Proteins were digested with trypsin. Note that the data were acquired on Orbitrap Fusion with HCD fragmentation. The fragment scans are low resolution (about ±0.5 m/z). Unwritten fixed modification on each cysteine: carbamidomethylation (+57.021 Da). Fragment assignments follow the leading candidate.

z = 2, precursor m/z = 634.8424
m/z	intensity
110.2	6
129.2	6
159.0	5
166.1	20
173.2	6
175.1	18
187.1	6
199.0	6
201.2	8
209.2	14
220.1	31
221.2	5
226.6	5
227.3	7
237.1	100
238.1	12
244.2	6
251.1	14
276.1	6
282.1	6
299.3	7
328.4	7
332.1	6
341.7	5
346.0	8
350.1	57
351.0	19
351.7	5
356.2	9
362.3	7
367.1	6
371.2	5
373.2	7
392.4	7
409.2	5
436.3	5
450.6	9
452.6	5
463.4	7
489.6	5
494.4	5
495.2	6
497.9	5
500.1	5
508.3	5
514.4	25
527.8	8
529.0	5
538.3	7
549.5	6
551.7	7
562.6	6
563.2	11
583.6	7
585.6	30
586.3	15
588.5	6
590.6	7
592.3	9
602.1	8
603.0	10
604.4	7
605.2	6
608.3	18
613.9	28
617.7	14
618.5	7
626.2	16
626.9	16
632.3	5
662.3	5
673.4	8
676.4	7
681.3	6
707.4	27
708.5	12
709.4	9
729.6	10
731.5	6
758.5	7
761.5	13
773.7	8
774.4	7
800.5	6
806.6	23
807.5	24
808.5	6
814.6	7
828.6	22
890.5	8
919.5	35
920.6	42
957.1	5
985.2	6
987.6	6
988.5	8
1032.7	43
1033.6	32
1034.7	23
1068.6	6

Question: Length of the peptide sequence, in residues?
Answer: 11 residues.

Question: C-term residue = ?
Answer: Arginine [R].

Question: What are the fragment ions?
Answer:
175.1,y1+ +R
608.3,y5+
707.4,y6+ +V
806.6,y7+ +V
919.5,y8+ +L
1032.7,y9+ +L
585.6,y10++ +H
237.1,b2+ +VH
350.1,b3+ +L
463.4,b4+ +L
209.2,a2+
626.2,prec-H2O++
351.0,b3+ 13C
708.5,y6+ 13C
1033.6,y9+ 13C

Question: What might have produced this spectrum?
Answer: VHLLVVCTGDR
Match confidence: 99%

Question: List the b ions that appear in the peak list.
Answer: b2, b3 and b4.

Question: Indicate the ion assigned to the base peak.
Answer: The peak at m/z 237.1 is b2+: the first 2 residues (VH), charge 1+.